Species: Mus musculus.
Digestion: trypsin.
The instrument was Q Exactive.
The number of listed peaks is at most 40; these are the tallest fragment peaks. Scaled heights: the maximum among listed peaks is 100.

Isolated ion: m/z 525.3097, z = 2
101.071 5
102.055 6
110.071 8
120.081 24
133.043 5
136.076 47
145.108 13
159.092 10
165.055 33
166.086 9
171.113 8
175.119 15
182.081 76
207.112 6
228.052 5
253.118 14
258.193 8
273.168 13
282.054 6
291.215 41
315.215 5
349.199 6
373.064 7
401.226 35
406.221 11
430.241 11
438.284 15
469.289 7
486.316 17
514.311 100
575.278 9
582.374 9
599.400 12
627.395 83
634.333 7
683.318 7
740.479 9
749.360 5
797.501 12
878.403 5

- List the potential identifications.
  [iTRAQ4plex]-QQLLIGAY
Assignment confidence: 0.99

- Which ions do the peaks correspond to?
  182.081 = y1, 253.118 = y2, 273.168 = b1, 401.226 = b2, 514.311 = b3, 627.395 = b4, 740.479 = b5, 797.501 = b6, 486.316 = a3, 599.400 = a4, 171.113 = internal IG, 101.071 = Imm-Q, 136.076 = Imm-Y, 145.108 = whole tag

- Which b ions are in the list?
  b1, b2, b3, b4, b5 and b6.